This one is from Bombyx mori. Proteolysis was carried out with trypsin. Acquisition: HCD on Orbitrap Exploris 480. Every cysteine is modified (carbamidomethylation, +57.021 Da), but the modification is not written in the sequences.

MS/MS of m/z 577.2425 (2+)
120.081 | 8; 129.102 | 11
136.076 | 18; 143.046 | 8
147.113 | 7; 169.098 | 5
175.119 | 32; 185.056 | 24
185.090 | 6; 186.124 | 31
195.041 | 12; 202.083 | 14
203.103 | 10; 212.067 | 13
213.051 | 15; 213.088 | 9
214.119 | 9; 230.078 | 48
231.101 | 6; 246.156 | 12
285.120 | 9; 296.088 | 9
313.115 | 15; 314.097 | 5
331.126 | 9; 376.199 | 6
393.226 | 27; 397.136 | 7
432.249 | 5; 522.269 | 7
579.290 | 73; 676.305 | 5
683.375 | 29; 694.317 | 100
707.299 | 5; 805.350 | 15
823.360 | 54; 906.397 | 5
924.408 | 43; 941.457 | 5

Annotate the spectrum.
y1+ +R 175.12 | y2+ +A 246.16 | y3+ +F 393.23 | y4+ +E 522.27 | y5+ +G 579.29 | y6+ +D 694.32 | y7+ +E 823.36 | y8+ +T 924.41 | b2+ +DN 230.08 | b3+ +T 331.13 | y3-NH3+ 376.20 | y6-H2O+ 676.31 | y7-H2O+ 805.35 | y8-H2O+ 906.40 | b2-H2O+ 212.07 | b2-NH3+ 213.05 | b3-H2O+ 313.12 | b3-NH3+ 314.10 | a2+ 202.08 | imm(F) 120.08

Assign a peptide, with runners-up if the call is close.
DNTEDGEFAR [99%]

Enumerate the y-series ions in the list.
y1, y2, y3, y4, y5, y6, y7 and y8.